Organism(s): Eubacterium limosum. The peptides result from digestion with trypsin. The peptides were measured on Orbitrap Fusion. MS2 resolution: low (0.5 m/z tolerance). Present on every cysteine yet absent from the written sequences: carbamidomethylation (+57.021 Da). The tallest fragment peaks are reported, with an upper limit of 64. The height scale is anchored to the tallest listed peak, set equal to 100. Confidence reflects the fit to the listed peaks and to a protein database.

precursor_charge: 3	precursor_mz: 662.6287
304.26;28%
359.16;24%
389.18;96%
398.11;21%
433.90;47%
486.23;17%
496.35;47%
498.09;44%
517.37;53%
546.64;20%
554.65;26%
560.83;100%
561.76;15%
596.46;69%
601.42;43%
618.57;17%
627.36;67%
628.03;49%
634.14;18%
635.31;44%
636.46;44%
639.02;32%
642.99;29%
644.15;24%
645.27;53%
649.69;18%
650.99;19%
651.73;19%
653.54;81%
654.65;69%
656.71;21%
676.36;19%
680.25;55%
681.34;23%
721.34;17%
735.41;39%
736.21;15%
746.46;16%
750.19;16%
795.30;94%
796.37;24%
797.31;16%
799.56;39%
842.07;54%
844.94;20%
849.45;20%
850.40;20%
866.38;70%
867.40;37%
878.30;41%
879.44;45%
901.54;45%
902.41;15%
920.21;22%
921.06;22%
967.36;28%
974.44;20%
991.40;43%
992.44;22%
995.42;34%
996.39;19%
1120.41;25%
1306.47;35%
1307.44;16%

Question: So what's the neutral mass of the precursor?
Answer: 1984.864 Da. Working: subtract the proton mass 1.00728 from the m/z, then multiply by 3.

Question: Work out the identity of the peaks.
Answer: 389.18: y3 +NQK; 517.37: y4 +Q; 680.25: y5 +Y; 795.30: y6 +D; 398.11: y6^2; 866.38: y7 +A; 433.90: y7^2; 995.42: y8 +E; 498.09: y8^2; 554.65: y9^2 +I; 618.57: y10^2 +Q; 676.36: y11^2 +D; 879.44: y14^2 +NYE; 635.31: b5; 750.19: b6 +D; 878.30: b7 +Q; 991.40: b8 +I; 496.35: b8^2; 1120.41: b9 +E; 560.83: b9^2; 596.46: b10^2 +A; 1306.47: b11 +D; 735.41: b12^2 +Y; 799.56: b13^2 +Q; 920.21: b15^2 +NQ; 656.71: precursor-18^3; 681.34: y5 iso1; 796.37: y6 iso1; 867.40: y7 iso1; 992.44: b8 iso1; 996.39: y8 iso1; 1307.44: b11 iso1

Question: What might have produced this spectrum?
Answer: IDNYEDQIEADYQNQK (prob. 99%)

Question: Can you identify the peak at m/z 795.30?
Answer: m/z 795.30 corresponds to y6, i.e. the last 6 residues (DYQNQK), charge 1+.

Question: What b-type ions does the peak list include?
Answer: b5, b6, b7, b8, b9, b10, b11, b12, b13 and b15.

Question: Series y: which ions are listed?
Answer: y3, y4, y5, y6, y7, y8, y9, y10, y11 and y14.

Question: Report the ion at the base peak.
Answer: The m/z 560.83 peak is b9^2, meaning the first 9 residues (IDNYEDQIE), charge 2+.